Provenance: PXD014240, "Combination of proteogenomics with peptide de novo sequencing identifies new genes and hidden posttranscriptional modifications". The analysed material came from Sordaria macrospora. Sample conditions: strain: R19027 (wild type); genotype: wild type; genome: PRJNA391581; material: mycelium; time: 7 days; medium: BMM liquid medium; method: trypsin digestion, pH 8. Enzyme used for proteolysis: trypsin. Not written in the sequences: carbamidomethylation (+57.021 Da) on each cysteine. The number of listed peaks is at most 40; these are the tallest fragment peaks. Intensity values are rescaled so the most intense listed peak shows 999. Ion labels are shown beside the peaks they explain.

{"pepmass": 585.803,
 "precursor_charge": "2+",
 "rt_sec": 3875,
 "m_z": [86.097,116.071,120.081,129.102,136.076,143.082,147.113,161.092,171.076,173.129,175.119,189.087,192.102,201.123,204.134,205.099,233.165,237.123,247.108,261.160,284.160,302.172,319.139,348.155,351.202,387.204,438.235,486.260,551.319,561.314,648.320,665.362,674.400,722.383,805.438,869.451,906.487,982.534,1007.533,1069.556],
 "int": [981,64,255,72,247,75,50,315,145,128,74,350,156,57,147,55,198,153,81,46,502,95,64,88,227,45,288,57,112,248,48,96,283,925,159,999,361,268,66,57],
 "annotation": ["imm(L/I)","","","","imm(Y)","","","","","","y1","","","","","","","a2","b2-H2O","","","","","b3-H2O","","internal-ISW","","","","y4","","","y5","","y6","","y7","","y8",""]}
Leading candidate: YTTMISWLR (secure)
Modified residues: none | Elemental formula: C54H83N13O14S | Monoisotopic mass: 1169.5903 Da | Matched intensity: 32% | Bonds covered: 6 of 8 | Organism: Sordaria macrospora | Precursor neutral mass: 1169.591 Da
Another precursor seems to contribute: TSLFGNLSFGK [z=2] - 147.11: y1, 189.09: b2, 204.13: y2, 302.17: b3, 351.20: y3, 438.24: y4, 551.32: y5, 665.36: y6, 722.38: y7, 869.45: y8, 982.53: y9